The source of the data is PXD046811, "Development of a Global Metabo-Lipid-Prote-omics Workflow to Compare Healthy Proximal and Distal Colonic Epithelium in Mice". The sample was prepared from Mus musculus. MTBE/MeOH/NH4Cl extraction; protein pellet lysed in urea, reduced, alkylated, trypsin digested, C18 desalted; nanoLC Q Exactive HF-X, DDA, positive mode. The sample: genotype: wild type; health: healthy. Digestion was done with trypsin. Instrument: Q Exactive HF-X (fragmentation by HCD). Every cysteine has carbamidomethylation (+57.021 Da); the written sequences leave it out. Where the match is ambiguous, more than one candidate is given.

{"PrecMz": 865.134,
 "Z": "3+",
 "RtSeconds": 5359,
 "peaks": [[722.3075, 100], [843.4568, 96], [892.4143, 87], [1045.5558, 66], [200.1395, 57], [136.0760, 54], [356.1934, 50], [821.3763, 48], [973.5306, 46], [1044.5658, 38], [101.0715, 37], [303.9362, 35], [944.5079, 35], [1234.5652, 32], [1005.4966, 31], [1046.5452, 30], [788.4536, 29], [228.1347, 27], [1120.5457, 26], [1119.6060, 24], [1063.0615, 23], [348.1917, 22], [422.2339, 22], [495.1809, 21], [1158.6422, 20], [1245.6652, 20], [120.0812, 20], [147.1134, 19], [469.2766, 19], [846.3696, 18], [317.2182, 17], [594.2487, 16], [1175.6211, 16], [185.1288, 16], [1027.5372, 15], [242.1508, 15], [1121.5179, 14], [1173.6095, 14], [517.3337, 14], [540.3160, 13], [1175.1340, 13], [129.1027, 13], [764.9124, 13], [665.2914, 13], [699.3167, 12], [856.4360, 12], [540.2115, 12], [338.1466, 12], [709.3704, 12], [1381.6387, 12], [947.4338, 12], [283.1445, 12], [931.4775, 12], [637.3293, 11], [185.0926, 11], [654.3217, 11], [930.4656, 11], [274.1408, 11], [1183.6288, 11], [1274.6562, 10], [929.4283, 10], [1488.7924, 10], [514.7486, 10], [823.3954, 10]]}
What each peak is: 147.1134 [y1 +K] | 843.4568 [y7] | 422.2339 [y7²⁺] | 944.5079 [y8 +T] | 1045.5558 [y9 +T] | 1158.6422 [y10 +I] | 1245.6652 [y11 +S] | 1488.7924 [y14 +GSV] | 1027.5372 [y19²⁺] | 1063.0615 [y20²⁺ +A] | 1119.6060 [y21²⁺ +L] | 1183.6288 [y22²⁺ +Q] | 228.1347 [b2 +NL] | 356.1934 [b3 +Q] | 469.2766 [b4 +L] | 540.3160 [b5 +A] | 129.1027 [y1-H2O] | 1175.1340 [y22-NH3²⁺] | 709.3704 [b14-H2O²⁺] | 200.1395 [a2] | 274.1408 [int SVS] | 101.0715 [immonium Q]
Leading candidate: NLQLAVTDHIGSVSITTPEQTIQK - 90%
Chemical formula: C112H189N31O39; Monoisotopic mass: 2592.3759 Da; Share of listed intensity explained: 39%; Stretches of unproven order: N1-L2, V6-I10, G11-V13, P18-Q23
Apparently also in the isolation window: AHEPTYFTVDCTEAGQGDVSIGIK (3+, m/z 865.74): 317.2182 [y3] | 338.1466 [b3] | 517.3337 [y5] | 788.4536 [y8] | 947.4338 [b8] | 973.5306 [y10] | 1044.5658 [y11] | 1173.6095 [y12] | 1274.6562 [y13]